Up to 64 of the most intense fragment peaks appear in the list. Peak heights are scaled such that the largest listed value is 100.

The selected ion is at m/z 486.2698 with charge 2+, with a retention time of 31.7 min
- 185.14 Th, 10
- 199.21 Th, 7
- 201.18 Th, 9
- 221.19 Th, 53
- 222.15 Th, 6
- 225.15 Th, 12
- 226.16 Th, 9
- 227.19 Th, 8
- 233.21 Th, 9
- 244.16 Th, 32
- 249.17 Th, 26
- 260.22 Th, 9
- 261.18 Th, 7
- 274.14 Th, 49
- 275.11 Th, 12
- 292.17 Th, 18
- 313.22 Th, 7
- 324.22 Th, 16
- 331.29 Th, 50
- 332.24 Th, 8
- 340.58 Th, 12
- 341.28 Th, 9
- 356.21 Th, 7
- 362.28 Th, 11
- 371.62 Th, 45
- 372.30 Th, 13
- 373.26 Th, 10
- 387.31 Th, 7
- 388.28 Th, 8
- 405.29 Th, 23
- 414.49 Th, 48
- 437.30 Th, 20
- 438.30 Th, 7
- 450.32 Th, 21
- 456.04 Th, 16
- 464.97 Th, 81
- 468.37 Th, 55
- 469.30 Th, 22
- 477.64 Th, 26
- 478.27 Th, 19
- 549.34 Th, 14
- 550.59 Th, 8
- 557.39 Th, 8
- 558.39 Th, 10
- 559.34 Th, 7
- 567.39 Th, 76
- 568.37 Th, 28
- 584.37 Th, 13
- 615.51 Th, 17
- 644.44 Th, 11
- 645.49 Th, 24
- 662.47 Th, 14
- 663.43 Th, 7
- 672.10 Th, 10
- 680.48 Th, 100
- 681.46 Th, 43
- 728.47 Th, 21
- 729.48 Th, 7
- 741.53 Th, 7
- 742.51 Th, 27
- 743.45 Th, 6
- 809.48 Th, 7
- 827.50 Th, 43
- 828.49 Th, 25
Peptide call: (carb)-TFLVHSPK
Reliability: 70%
Assignments:
680.48,y6
567.39,y5
468.37,y4
331.29,y3
274.14,b2-H2O
414.49,y7^2
681.46,y6 iso1
827.50,y7
244.16,y2
568.37,y5 iso1
828.49,y7 iso1
405.29,b3
469.30,y4 iso1
450.32,y4-H2O
728.47,b6
292.17,b2
662.47,y6-H2O
549.34,y5-H2O
729.48,b6 iso1
809.48,y7-H2O
313.22,y3-H2O
387.31,b3-H2O

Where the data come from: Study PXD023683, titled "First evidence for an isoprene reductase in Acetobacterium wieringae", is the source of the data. Protease: trypsin. These are HCD spectra acquired on Orbitrap Fusion Lumos. Fragment m/z values are accurate only to about 0.5.